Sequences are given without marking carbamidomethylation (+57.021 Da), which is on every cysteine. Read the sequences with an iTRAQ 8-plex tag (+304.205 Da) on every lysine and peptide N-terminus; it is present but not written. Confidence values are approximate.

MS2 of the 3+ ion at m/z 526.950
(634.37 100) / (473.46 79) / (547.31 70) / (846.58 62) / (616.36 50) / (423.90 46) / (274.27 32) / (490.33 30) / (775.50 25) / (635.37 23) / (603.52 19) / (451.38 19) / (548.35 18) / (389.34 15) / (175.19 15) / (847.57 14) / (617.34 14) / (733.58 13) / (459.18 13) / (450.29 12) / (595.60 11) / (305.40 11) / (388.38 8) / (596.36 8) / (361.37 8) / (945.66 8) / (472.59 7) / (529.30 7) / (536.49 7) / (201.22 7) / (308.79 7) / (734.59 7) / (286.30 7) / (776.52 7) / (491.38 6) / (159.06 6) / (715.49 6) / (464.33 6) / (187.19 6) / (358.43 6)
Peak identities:
* 175.19 = y1 +R
* 274.27 = y2 +V
* 389.34 = y3 +D
* 547.31 = y5 +GT
* 634.37 = y6 +S
* 733.58 = y7 +V
* 603.52 = b3 +GQL
* 775.50 = b5 +GD
* 388.38 = b5++
* 846.58 = b6 +A
* 423.90 = b6++
* 945.66 = b7 +V
* 473.46 = b7++
* 529.30 = y5-H2O
* 308.79 = y6-H2O++
* 715.49 = y7-H2O
* 358.43 = y7-H2O++
* 451.38 = y9-H2O++
* 464.33 = b7-H2O++
* 490.33 = y4 or b2
* 548.35 = y5 13C
* 635.37 = y6 13C
* 734.59 = y7 13C
* 776.52 = b5 13C
* 847.57 = b6 13C
Top candidate: GQLGDAVSGTDVR
ID confidence: 99%
Lower-ranked matches: none
Modified residues: only the fixed ones
Elemental formula: C58[13C]7H111N20[15N]O24
Theoretical neutral mass: 1577.8316 Da
Cleavages seen: 8 of 12
Residues whose order the peaks leave open: G1-L3, G4-D5, G9-T10

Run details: The specimen is from Rattus rattus. Conditions of this sample: material: INS-1E insulinoma cells; strain: INS-1E. Digested with trypsin. Acquired on LTQ Orbitrap Velos with CID. MS2 resolution: low (0.5 m/z tolerance).